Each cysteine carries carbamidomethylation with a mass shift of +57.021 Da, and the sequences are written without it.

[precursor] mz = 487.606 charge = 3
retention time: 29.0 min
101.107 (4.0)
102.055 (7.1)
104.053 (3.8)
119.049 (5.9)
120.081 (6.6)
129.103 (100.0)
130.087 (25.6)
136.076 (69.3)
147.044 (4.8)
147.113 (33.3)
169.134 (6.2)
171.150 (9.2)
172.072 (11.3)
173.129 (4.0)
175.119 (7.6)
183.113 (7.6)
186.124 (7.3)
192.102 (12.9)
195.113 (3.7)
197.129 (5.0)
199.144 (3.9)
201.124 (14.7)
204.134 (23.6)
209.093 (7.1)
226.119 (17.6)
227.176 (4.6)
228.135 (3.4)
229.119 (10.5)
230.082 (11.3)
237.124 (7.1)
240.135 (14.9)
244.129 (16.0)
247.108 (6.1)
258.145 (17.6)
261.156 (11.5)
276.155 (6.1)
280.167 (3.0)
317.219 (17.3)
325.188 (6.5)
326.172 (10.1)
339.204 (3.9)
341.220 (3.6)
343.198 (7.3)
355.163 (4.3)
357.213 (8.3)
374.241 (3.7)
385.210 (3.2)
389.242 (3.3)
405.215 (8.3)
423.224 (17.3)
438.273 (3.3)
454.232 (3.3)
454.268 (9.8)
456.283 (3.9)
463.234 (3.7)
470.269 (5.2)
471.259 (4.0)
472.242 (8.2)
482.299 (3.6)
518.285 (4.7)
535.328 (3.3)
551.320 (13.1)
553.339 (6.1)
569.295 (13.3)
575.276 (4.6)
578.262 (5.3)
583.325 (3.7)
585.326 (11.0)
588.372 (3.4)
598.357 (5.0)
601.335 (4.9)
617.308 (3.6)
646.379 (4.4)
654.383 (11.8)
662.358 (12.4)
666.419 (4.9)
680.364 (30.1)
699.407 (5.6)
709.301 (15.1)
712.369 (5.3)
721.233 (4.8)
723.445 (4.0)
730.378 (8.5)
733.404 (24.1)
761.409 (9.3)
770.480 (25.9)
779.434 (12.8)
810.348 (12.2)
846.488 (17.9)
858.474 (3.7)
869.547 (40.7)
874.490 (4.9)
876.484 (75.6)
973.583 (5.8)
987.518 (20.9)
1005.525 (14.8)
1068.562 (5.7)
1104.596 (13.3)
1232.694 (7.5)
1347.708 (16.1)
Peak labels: 147.113: y_1 +K, 276.155: y_2 +E, 423.224: y_3 +F, 551.320: y_4 +K, 680.364: y_5 +E, 779.434: y_6 +V, 876.484: y_7 +P, 1005.525: y_8 +E, 1104.596: y_9 +V, 1232.694: y_10 +K, 1347.708: y_11 +D, 229.119: b_2 +ID, 357.213: b_3 +K, 456.283: b_4 +V, 585.326: b_5 +E, 129.103: y_1-H2O, 130.087: y_1-NH3, 258.145: y_2-H2O, 405.215: y_3-H2O, 662.358: y_5-H2O, 858.474: y_7-H2O, 987.518: y_8-H2O, 339.204: b_3-H2O, 438.273: b_4-H2O, 201.124: a_2, 326.172: int. VEP, 343.198: int. DKV, 454.268: int. KVEP, 472.242: int. DKVE, 601.335: int. PVEKF, 730.378: int. PVEKFE, 101.107: K immonium, 102.055: E immonium, 120.081: F immonium
Leading candidate: IDKVEPVEKFEK (confidence 0.99)
Calculated mass: 1459.7922 Da
Matched intensity: 48%
Bond coverage: 11 of 11
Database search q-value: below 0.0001
Observed mass: 1459.796 Da
Apparently also in the isolation window: YM(ox)EM(ox)IDKEIEK [z=3] - 389.242: y_3, 518.285: y_4, 646.379: y_5, 761.409: y_6, 874.490: y_7

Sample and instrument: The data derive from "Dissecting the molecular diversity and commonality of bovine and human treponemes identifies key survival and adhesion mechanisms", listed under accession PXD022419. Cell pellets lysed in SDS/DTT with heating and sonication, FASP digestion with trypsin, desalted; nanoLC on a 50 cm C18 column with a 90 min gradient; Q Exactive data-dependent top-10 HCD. Recorded for this sample: organism: Treponema phagedenis; material: cell pellet. The proteins were cleaved with trypsin. Data acquired on Q Exactive.